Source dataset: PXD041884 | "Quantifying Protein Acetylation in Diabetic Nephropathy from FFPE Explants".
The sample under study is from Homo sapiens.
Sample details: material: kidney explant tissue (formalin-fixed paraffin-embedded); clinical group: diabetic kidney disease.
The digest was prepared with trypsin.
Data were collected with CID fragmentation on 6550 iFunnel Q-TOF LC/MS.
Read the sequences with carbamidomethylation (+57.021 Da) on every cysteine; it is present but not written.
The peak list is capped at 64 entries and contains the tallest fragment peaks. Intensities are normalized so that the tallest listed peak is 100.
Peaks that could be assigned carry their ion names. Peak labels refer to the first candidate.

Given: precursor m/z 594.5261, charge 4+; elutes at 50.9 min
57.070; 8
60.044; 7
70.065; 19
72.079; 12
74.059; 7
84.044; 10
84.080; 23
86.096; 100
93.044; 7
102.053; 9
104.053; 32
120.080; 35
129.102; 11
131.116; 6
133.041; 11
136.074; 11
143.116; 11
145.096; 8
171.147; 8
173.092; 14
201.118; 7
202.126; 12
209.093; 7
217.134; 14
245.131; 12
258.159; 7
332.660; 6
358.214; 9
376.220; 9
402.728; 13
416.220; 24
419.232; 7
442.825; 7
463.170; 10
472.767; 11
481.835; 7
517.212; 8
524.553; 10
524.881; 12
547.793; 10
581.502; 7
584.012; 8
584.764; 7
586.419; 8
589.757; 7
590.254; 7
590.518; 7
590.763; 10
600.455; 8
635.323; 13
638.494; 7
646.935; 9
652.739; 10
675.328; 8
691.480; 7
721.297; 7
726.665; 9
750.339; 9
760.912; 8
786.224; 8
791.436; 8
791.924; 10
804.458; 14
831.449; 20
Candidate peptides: none found
Neutral mass: 2374.075 Da